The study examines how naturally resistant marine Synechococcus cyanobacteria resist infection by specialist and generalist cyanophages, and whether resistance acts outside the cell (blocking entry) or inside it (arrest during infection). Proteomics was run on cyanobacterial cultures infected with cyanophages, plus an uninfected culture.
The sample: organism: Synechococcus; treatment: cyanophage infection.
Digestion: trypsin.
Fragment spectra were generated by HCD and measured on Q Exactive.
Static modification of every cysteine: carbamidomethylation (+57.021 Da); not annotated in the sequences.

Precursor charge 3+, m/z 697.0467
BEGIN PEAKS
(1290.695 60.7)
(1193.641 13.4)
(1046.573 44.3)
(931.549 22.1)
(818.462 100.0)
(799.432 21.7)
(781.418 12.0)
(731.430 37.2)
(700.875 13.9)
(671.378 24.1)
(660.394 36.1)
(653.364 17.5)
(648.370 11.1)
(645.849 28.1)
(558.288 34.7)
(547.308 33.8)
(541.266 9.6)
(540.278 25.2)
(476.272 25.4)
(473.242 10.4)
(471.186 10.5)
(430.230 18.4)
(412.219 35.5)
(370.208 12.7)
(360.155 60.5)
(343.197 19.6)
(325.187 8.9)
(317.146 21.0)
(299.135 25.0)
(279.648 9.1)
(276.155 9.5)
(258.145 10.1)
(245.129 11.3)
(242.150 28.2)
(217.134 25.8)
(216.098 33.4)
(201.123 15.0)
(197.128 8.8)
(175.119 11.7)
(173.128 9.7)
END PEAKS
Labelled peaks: 276.155 y2 +EK, 476.272 y4 +SI, 547.308 y5 +A, 660.394 y6 +L, 731.430 y7 +A, 818.462 y8 +S, 931.549 y9 +I, 1046.573 y10 +D, 1193.641 y11 +F, 1290.695 y12 +P, 645.849 y12++, 216.098 b2 +SQ, 317.146 b3 +T, 430.230 b4 +I, 558.288 b5 +Q, 671.378 b6 +I, 799.432 b7 +Q, 258.145 y2-H2O, 700.875 y13-H2O++, 299.135 b3-H2O, 412.219 b4-H2O, 540.278 b5-H2O, 541.266 b5-NH3, 653.364 b6-H2O, 781.418 b7-H2O, 173.128 internal IS-CO, 201.123 internal IS, 217.134 internal PF-CO, 242.150 internal IQ, 245.129 internal PF, 325.187 internal QTI-H2O, 343.197 internal QTI, 360.155 internal PFD, 370.208 internal QIQ, 473.242 internal PFDI
ID: SQTIQIQPFDISALASIEK (0.99)
PTMs: none | Formula: C93H153N23O31 | Calculated mass: 2088.1103 Da | Precursor mass error: +3.8 ppm | Explained intensity: 95% | Backbone bonds with an ion: 15 of 18 | Neutral mass: 2088.118 Da | Termini: one end was not made by the enzyme | Residues whose order the peaks leave open: S1-Q2, S16-I17, E18-K19